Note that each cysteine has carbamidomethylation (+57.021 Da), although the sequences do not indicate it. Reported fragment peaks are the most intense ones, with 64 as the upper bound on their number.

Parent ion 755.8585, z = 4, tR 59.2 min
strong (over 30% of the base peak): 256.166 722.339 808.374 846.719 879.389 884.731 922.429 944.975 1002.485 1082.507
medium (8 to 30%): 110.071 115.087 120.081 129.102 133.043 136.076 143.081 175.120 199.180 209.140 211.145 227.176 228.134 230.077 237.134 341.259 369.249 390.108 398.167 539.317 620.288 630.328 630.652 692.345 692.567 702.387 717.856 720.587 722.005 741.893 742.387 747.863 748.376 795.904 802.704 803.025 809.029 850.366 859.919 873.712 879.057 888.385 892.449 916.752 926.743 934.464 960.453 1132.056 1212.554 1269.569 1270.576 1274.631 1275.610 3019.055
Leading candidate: AALLNDCVCDGLERPICESVKENMAR
Conf.: 0.99
Close rivals: none in contention
Formula: C122H206N38O43S4
Precursor error: +2.2 ppm
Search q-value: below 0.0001
From protein: Growth arrest-specific protein 1 (Gas1, Q01721)
Location: 212-237
Organism: Mus musculus
Neutral mass: 3019.405 Da
Order not fixed by the main ion series: G11-L12, E13-E18, S19-V20, E22-A25
Interpreted peaks: 115.087 a2, 133.043 immonium C(cam), 143.081 b2, 175.120 y1, 199.180 internal LL-CO, 211.145 internal PI, 227.176 internal LL, 228.134 internal LN, 230.077 internal ND, 256.166 b3, 341.259 a4, 369.249 b4, 390.108 internal NDC, 620.288 y5, 630.328 y16^3+, 722.005 y18^3+, 722.339 y18^3+ 13C, 748.376 y6, 808.374 y20^3+, 846.719 y21^3+, 859.919 y14^2+, 884.731 y22^3+, 922.429 y23^3+, 934.464 y8, 944.975 y16^2+, 1002.485 y17^2+, 1082.507 y18^2+, 1132.056 y19^2+, 1269.569 y21^2+

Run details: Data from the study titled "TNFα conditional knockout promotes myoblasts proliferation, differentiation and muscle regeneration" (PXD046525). The sample under study is from Mus musculus. Recorded for this sample: material: primary myoblasts; genotype: floxed control (Tnf flox); time: 2 days differentiation; extract: cytoplasmic protein fraction. Proteins were cut into peptides with trypsin. Measured on Orbitrap Exploris 480 (HCD).